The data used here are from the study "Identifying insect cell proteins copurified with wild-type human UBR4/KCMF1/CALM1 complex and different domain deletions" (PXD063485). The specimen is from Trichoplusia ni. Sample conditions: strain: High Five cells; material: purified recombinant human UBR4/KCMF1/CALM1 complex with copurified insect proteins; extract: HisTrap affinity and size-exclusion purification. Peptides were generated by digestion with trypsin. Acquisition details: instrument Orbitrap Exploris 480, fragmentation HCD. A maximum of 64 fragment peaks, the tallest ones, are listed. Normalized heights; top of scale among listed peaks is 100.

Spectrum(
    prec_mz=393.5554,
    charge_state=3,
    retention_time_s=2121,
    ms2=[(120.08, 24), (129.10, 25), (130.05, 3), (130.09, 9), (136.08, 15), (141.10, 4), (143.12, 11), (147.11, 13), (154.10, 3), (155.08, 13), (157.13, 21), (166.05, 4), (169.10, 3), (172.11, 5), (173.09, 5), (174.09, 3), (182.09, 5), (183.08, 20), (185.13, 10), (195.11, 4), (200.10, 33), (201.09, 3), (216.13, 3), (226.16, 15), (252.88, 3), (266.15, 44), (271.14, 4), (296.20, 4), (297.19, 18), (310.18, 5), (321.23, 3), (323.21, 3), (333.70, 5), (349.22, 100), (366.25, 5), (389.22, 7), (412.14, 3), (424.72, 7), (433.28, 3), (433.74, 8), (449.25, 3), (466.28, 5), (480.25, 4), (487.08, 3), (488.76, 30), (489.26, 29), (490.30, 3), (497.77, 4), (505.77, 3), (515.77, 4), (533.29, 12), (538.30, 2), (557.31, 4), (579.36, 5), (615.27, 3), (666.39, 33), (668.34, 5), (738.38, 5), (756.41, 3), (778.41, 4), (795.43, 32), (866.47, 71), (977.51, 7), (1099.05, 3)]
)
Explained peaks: 147.11 is y1 +K, 310.18 is y2 +Y, 466.28 is y3 +R, 579.36 is y4 +L, 666.39 is y5 +S, 333.70 is y5++, 795.43 is y6 +E, 866.47 is y7 +A, 433.74 is y7++, 497.77 is y8++ +Q, 533.29 is y9++ +A, 185.13 is b2 +IA, 129.10 is y1-H2O, 130.09 is y1-NH3, 449.25 is y3-NH3, 778.41 is y6-NH3, 389.22 is y6-H2O++, 977.51 is y8-NH3, 488.76 is y8-H2O++, 489.26 is y8-NH3++, 157.13 is a2, 172.11 is int. AQ-CO, 173.09 is int. AE-CO, 183.08 is int. AE-H2O, 200.10 is int. AQ, 201.09 is int. AE, 271.14 is int. AQA, 136.08 is imm Y
Possible sequences: {"IAQAESLRYK": "99%"}
Calculated monoisotopic mass: 1177.6455 Da
Precursor mass error: -1.0 ppm
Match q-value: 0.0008
Precursor neutral mass: 1177.644 Da
Peptide ends: one end was not made by the enzyme